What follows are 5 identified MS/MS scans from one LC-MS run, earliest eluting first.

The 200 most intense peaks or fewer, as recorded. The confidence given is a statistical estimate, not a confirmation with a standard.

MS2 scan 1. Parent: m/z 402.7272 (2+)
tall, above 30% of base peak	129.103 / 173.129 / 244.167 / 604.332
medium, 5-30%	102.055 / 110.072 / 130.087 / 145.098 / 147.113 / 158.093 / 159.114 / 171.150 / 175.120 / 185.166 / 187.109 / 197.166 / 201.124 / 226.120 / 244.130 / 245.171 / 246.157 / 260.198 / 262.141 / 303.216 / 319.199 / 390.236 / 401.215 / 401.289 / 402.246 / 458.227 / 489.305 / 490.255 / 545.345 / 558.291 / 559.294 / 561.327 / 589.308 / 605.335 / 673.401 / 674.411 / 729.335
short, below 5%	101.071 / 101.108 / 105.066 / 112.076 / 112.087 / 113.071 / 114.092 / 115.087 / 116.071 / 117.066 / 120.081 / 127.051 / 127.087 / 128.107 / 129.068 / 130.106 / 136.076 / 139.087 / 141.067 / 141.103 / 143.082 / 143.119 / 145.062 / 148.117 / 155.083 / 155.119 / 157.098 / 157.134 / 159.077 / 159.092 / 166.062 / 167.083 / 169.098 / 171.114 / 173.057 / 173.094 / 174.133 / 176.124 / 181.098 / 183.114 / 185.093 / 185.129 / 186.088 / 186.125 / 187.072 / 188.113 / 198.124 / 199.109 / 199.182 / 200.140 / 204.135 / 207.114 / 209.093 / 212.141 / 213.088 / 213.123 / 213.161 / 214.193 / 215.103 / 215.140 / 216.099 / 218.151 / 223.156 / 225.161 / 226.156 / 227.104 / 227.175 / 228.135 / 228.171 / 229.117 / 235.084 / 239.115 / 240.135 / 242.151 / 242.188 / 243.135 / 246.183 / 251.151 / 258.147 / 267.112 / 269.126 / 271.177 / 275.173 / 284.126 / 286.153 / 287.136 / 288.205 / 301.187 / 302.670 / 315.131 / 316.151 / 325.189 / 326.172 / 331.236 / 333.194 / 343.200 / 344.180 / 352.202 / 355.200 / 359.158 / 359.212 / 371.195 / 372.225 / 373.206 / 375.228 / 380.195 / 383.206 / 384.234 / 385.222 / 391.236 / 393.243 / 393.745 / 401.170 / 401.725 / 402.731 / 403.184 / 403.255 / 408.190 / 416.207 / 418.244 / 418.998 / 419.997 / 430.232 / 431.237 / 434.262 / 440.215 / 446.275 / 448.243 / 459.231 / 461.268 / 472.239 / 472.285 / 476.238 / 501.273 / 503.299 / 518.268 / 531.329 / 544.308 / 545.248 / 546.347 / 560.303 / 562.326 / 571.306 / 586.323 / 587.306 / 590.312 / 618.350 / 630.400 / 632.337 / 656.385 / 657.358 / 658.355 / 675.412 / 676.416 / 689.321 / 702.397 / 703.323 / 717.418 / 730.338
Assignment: SIDVKDK
Confidence: 90%
Precursor neutral mass: 803.440 Da
Order not fixed by the main ion series: none
Peaks accounted for:
- 147.113: y1
- 262.141: y2
- 390.236: y3
- 489.305: y4
- 604.332: y5
- 302.670: y5++
- 717.418: y6
- 359.212: y6++
- 201.124: b2
- 316.151: b3
- 129.103: y1-H2O
- 130.087: y1-NH3
- 244.130: y2-H2O
- 372.225: y3-H2O
- 373.206: y3-NH3
- 586.323: y5-H2O
- 587.306: y5-NH3
- 183.114: b2-H2O
- 173.129: a2
- 402.731: precursor++
- 343.200: int(DVK)
- 458.227: int(DVKD)
- 101.108: imm K
- 130.106: y1-H2O M+1
- 148.117: y1 M+1
- 174.133: a2 M+1
- 391.236: y3 M+1
- 459.231: int(DVKD) M+1
- 605.335: y5 M+1

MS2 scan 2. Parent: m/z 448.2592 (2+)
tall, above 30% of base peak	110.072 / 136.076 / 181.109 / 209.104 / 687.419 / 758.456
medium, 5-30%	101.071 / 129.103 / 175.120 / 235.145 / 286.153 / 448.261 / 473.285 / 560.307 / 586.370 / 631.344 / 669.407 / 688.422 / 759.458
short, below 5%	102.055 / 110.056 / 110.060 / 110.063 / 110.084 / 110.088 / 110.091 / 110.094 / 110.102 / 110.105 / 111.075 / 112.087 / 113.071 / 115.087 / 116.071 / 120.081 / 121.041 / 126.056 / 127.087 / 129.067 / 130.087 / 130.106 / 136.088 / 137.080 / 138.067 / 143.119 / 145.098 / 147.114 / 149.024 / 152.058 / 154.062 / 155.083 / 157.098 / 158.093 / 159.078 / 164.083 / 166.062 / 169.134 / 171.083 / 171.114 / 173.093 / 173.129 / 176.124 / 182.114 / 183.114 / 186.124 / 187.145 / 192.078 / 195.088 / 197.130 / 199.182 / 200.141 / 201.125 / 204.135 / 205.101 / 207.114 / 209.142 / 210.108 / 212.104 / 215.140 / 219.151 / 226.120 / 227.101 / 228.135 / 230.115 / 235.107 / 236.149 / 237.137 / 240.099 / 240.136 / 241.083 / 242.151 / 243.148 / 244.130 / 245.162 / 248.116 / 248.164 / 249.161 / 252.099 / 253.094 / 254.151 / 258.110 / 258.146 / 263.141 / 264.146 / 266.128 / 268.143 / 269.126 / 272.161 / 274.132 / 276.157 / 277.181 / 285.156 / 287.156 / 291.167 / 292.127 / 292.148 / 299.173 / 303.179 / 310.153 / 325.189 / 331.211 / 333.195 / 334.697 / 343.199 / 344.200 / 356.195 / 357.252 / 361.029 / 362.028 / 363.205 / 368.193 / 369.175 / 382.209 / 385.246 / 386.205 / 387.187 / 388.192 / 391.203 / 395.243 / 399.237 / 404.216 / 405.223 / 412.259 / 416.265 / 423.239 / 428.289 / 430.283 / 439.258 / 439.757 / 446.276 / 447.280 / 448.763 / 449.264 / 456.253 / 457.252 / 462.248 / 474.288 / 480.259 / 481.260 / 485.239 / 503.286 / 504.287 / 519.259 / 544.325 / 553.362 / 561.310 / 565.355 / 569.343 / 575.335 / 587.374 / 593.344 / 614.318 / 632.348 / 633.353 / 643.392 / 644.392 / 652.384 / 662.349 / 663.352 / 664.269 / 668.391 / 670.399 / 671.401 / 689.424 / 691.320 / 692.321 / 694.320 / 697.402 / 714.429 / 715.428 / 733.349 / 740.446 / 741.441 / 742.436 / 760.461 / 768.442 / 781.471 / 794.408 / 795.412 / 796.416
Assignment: HATLGIQR
Confidence: 99%
Precursor neutral mass: 894.504 Da
Order not fixed by the main ion series: none
Peaks accounted for:
- 175.120: y1
- 303.179: y2
- 416.265: y3
- 473.285: y4
- 586.370: y5
- 687.419: y6
- 758.456: y7
- 209.104: b2
- 310.153: b3
- 423.239: b4
- 480.259: b5
- 593.344: b6
- 158.093: y1-NH3
- 286.153: y2-NH3
- 399.237: y3-NH3
- 569.343: y5-NH3
- 669.407: y6-H2O
- 740.446: y7-H2O
- 462.248: b5-H2O
- 575.335: b6-H2O
- 181.109: a2
- 395.243: a4
- 439.258: precursor-H2O++
- 448.261: precursor++
- 143.119: int(LG-CO)
- 145.098: int(AT-CO)
- 155.083: int(AT-H2O)
- 171.114: int(LG)
- 173.093: int(AT)
- 187.145: int(TL-CO)
- 197.130: int(TL-H2O)
- 215.140: int(TL)
- 242.151: int(IQ)
- 254.151: int(TLG-H2O)
- 272.161: int(TLG)
- 299.173: int(GIQ)
- 343.199: int(ATLG)
- 385.246: int(TLGI)
- 412.259: int(LGIQ)
- 101.071: imm Q
- 110.072: imm H
- 112.087: imm R-NH3
- 176.124: y1 M+1
- 182.114: a2 M+1
- 210.108: b2 M+1
- 287.156: y2-NH3 M+1
- 344.200: int(ATLG) M+1
- 439.757: precursor-H2O++ M+1
- 448.763: precursor++ M+1
- 449.264: precursor++ M+2
- 474.288: y4 M+1
- 481.260: b5 M+1
- 587.374: y5 M+1
- 688.422: y6 M+1
- 689.424: y6 M+2
- 759.458: y7 M+1
- 760.461: y7 M+2

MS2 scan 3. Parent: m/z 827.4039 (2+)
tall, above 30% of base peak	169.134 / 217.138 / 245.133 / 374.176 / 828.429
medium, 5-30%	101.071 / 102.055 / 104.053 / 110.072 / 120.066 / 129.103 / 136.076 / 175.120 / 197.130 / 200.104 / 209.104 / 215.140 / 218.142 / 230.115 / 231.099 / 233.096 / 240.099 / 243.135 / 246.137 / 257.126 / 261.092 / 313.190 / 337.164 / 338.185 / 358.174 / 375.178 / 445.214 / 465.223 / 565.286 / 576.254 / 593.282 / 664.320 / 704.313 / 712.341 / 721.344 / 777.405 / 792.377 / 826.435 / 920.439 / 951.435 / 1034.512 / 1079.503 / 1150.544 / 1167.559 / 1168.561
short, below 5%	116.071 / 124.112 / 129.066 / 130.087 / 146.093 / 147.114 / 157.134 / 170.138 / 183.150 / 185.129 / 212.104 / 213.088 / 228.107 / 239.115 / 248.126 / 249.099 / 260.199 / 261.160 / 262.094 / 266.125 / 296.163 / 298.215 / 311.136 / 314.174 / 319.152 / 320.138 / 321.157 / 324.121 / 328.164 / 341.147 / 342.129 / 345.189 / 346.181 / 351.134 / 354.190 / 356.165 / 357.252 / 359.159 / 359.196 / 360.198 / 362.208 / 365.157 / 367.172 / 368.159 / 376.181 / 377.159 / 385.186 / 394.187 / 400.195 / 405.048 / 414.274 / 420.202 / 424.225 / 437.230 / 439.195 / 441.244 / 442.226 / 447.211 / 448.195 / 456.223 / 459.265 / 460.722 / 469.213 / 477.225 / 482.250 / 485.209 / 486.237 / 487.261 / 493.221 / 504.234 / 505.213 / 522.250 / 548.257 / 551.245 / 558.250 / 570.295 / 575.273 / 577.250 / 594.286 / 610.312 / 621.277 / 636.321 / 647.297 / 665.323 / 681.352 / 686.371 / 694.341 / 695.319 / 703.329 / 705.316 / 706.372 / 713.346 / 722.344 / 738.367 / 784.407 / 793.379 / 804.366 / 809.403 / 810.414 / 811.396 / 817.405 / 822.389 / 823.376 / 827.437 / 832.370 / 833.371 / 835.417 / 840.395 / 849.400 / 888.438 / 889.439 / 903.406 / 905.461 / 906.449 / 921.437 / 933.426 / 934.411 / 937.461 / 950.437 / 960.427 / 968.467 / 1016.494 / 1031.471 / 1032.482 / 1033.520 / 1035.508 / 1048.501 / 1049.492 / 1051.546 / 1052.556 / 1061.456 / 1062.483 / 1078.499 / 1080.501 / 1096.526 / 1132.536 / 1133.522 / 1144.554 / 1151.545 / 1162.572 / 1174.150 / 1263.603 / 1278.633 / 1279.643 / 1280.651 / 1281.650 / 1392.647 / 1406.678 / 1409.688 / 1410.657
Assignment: LMEIAQQQHAQQQT
Confidence: 99%
Precursor neutral mass: 1652.793 Da
Order not fixed by the main ion series: L1-M2, H9-Q11
Peaks accounted for:
- 120.066: y1
- 248.126: y2
- 712.341: y6
- 840.395: y7
- 968.467: y8
- 1096.526: y9
- 1167.559: y10
- 1280.651: y11
- 1409.688: y12
- 245.133: b2
- 374.176: b3
- 487.261: b4
- 1278.633: b11
- 102.055: y1-H2O
- 230.115: y2-H2O
- 231.099: y2-NH3
- 358.174: y3-H2O
- 359.159: y3-NH3
- 486.237: y4-H2O
- 558.250: y5-NH3
- 695.319: y6-NH3
- 822.389: y7-H2O
- 823.376: y7-NH3
- 951.435: y8-NH3
- 1078.499: y9-H2O
- 1263.603: y11-NH3
- 1392.647: y12-NH3
- 356.165: b3-H2O
- 217.138: a2
- 346.181: a3
- 459.265: a4
- 157.134: int(IA-CO)
- 185.129: int(IA)
- 200.104: int(AQ)
- 209.104: int(HA)
- 215.140: int(EI-CO)
- 233.096: int(ME-CO)
- 243.135: int(EI)
- 257.126: int(QQ)
- 261.092: int(ME)
- 266.125: int(QH)
- 296.163: int(EIA-H2O)
- 313.190: int(IAQ)
- 314.174: int(EIA)
- 328.164: int(AQQ)
- 337.164: int(QHA)
- 385.186: int(QQQ)
- 394.187: int(QQH)
- 445.214: int(MEIA)
- 456.223: int(AQQQ)
- 465.223: int(QQHA)
- 101.071: imm Q
- 104.053: imm M
- 110.072: imm H
- 218.142: a2 M+1
- 246.137: b2 M+1
- 262.094: int(ME) M+1
- 375.178: b3 M+1
- 376.181: b3 M+2
- 713.346: y6 M+1
- 1168.561: y10 M+1
- 1279.643: b11 M+1
- 1281.650: y11 M+1

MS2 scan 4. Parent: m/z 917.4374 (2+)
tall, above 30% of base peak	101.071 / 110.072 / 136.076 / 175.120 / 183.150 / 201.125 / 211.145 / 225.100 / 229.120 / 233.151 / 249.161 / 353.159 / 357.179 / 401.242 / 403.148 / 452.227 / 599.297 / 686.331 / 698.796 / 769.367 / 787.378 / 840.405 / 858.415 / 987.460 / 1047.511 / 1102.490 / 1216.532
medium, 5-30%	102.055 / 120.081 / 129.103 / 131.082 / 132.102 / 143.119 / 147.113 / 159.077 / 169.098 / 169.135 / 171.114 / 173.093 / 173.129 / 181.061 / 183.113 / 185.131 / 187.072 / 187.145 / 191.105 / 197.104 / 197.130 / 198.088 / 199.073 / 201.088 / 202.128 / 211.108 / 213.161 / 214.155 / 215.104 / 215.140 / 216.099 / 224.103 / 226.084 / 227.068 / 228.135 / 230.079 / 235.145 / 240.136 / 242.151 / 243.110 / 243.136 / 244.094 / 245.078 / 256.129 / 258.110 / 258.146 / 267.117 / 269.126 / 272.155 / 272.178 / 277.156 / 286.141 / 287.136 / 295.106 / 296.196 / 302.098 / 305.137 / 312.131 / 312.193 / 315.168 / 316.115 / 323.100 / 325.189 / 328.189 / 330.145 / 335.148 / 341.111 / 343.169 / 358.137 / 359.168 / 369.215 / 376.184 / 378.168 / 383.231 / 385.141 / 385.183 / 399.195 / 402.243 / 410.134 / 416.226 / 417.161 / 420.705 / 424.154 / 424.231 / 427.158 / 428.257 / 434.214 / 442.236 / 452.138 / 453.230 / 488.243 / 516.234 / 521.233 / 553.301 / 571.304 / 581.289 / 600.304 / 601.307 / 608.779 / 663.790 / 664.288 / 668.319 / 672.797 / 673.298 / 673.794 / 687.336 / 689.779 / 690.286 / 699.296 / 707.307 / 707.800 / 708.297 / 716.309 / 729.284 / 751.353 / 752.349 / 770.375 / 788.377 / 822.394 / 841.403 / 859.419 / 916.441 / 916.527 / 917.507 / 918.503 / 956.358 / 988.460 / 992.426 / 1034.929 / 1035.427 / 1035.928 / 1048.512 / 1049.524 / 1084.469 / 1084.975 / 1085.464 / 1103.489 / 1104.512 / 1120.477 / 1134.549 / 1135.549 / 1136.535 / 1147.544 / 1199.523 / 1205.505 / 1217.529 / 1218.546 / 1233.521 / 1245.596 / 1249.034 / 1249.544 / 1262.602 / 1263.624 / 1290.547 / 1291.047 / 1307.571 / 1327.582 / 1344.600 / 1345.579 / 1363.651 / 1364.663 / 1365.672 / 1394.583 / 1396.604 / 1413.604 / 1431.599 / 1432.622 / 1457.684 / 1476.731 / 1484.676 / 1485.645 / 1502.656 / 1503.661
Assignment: HSQVFSTAEDNQSAVTI
Confidence: 99%
Precursor neutral mass: 1832.860 Da
Order not fixed by the main ion series: H1-S2
Peaks accounted for:
- 132.102: y1
- 233.151: y2
- 1047.511: y10
- 225.100: b2
- 353.159: b3
- 452.227: b4
- 599.297: b5
- 686.331: b6
- 787.378: b7
- 858.415: b8
- 987.460: b9
- 1102.490: b10
- 1216.532: b11
- 1344.600: b12
- 672.797: b12++
- 716.309: b13++
- 1502.656: b14
- 215.140: y2-H2O
- 335.148: b3-H2O
- 434.214: b4-H2O
- 581.289: b5-H2O
- 668.319: b6-H2O
- 769.367: b7-H2O
- 840.405: b8-H2O
- 420.705: b8-H2O++
- 1084.469: b10-H2O
- 663.790: b12-H2O++
- 664.288: b12-NH3++
- 1413.604: b13-H2O
- 707.307: b13-H2O++
- 1485.645: b14-NH3
- 197.104: a2
- 424.231: a4
- 571.304: a5
- 131.082: int(SA-CO)
- 143.119: int(AV-CO)
- 159.077: int(SA)
- 171.114: int(AV)
- 173.093: int(TA)
- 173.129: int(VT-CO)
- 183.113: int(VT-H2O)
- 198.088: int(SQ-H2O)
- 201.088: int(AE)
- 201.125: int(VT)
- 216.099: int(SQ)
- 227.068: int(ED-H2O)
- 228.135: int(QV)
- 230.079: int(DN)
- 240.136: int(SAV-H2O)
- 243.110: int(NQ)
- 245.078: int(ED)
- 258.146: int(SAV)
- 269.126: int(QSA-H2O)
- 287.136: int(QSA)
- 312.131: int(NQS-H2O)
- 315.168: int(SQV)
- 316.115: int(AED)
- 330.145: int(NQS)
- 358.137: int(DNQ)
- 417.161: int(TAED)
- 101.071: imm Q
- 102.055: imm E
- 110.072: imm H
- 120.081: imm F
- 202.128: int(VT) M+1
- 453.230: b4 M+1
- 600.304: b5 M+1
- 601.307: b5 M+2
- 673.298: b12++ M+1
- 673.794: b12++ M+2
- 687.336: b6 M+1
- 770.375: b7-H2O M+1
- 788.377: b7 M+1
- 841.403: b8-H2O M+1
- 859.419: b8 M+1
- 988.460: b9 M+1
- 1048.512: y10 M+1
- 1049.524: y10 M+2
- 1085.464: b10-H2O M+1
- 1103.489: b10 M+1
- 1217.529: b11 M+1
- 1503.661: b14 M+1

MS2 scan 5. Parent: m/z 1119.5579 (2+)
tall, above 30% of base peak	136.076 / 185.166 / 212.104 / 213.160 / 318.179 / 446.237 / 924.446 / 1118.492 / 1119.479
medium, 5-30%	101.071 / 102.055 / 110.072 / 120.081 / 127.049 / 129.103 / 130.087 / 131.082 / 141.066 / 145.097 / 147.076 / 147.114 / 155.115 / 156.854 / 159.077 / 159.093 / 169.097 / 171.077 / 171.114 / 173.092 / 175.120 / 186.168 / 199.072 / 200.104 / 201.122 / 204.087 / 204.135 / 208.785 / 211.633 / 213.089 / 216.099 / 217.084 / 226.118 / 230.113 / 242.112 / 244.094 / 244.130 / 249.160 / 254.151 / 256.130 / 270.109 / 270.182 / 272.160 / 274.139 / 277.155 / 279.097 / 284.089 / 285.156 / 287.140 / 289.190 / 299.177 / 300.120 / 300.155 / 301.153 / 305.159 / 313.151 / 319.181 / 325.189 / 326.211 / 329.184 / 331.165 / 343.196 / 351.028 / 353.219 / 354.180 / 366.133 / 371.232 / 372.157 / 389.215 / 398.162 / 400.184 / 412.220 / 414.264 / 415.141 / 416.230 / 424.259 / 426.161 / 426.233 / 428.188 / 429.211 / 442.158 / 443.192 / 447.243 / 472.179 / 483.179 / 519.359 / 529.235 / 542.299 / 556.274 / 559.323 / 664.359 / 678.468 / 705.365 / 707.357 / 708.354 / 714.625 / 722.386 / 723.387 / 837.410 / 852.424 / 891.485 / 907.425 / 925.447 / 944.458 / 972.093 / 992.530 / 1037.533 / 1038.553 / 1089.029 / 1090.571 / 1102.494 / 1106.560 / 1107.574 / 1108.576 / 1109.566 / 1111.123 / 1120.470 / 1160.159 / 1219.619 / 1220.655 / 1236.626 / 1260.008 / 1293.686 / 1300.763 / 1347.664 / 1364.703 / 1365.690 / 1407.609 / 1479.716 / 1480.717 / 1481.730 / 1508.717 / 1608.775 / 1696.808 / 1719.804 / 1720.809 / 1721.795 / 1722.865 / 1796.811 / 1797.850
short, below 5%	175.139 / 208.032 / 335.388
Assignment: VIGTATSEN(+0.98)GAQAISDYLGANGK
Confidence: 95%
Precursor neutral mass: 2237.101 Da
Order not fixed by the main ion series: V1-I2, A5-E8, N9-A11
Peaks accounted for:
- 147.114: y1
- 204.135: y2
- 318.179: y3
- 389.215: y4
- 446.237: y5
- 559.323: y6
- 722.386: y7
- 837.410: y8
- 924.446: y9
- 1037.533: y10
- 1108.576: y11
- 1236.626: y12
- 1479.716: y15
- 213.160: b2
- 270.182: b3
- 371.232: b4
- 129.103: y1-H2O
- 130.087: y1-NH3
- 301.153: y3-NH3
- 429.211: y5-NH3
- 542.299: y6-NH3
- 705.365: y7-NH3
- 907.425: y9-NH3
- 1347.664: y14-NH3
- 353.219: b4-H2O
- 424.259: b5-H2O
- 185.166: a2
- 131.082: int(GT-CO)
- 141.066: int(GT-H2O)
- 145.097: int(TA-CO)
- 159.077: int(GT)
- 171.114: int(IG)
- 173.092: int(TA)
- 199.072: int(SE-H2O)
- 200.104: int(AQ)
- 201.122: int(IS)
- 212.104: int(GTA-H2O)
- 217.084: int(SE)
- 230.113: int(GTA)
- 244.094: int(N(+0.98)GA)
- 249.160: int(YL-CO)
- 254.151: int(IGT-H2O)
- 256.130: int(TAT-H2O)
- 272.160: int(IGT)
- 274.139: int(TAT)
- 277.155: int(YL)
- 279.097: int(DY)
- 331.165: int(GTAT)
- 366.133: int(SDY)
- 101.071: imm Q
- 102.055: imm E
- 136.076: imm Y
- 186.168: a2 M+1
- 319.181: y3 M+1
- 447.243: y5 M+1
- 723.387: y7 M+1
- 925.447: y9 M+1
- 1480.717: y15 M+1
- 1481.730: y15 M+2

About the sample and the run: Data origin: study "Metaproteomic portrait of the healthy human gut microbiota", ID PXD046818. Recorded for this sample: organism: human gut metagenome; material: feces; clinical group: healthy. enzyme=trypsin. For these measurements the instrument was orbitrap and fragmentation was done by HCD.